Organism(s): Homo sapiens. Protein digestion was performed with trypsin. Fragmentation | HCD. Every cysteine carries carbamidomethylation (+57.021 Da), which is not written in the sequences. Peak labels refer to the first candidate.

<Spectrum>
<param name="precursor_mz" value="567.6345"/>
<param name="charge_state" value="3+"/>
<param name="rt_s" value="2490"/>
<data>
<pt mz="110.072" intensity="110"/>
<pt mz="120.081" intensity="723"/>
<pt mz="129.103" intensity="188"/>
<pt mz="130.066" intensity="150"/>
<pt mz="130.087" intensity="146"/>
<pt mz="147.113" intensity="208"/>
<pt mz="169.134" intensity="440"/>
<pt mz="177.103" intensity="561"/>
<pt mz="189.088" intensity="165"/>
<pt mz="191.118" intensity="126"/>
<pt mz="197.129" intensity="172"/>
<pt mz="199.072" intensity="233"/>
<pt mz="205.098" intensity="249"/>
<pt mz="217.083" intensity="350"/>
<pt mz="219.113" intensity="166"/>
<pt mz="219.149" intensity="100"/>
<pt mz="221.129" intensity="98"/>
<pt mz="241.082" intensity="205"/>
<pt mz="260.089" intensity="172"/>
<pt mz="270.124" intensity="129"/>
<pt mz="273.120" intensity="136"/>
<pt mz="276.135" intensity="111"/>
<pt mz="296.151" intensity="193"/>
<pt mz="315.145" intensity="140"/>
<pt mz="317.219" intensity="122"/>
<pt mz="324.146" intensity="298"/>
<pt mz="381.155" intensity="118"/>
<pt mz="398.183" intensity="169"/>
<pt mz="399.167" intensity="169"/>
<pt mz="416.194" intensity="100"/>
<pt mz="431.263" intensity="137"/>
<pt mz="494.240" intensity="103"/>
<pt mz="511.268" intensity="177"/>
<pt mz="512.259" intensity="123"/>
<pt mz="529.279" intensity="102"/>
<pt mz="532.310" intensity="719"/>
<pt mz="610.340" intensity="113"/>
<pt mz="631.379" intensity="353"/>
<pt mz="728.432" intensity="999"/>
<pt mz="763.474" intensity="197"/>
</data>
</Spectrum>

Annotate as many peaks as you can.
147.113 = y1 | 317.219 = y3 | 431.263 = y4 | 532.310 = y5 | 631.379 = y6 | 728.432 = y7 | 315.145 = b2 | 416.194 = b3 | 529.279 = b4 | 129.103 = y1-H2O | 130.087 = y1-NH3 | 398.183 = b3-H2O | 399.167 = b3-NH3 | 511.268 = b4-H2O | 610.340 = b5-H2O | 169.134 = internal-PV-CO | 189.088 = internal-SE-CO | 197.129 = internal-PV | 199.072 = internal-SE-H2O | 217.083 = internal-SE | 273.120 = internal-TNG

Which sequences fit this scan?
QWTLVSEEPVTNGLK
Probability correct: 0.99

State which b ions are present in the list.
b2, b3 and b4.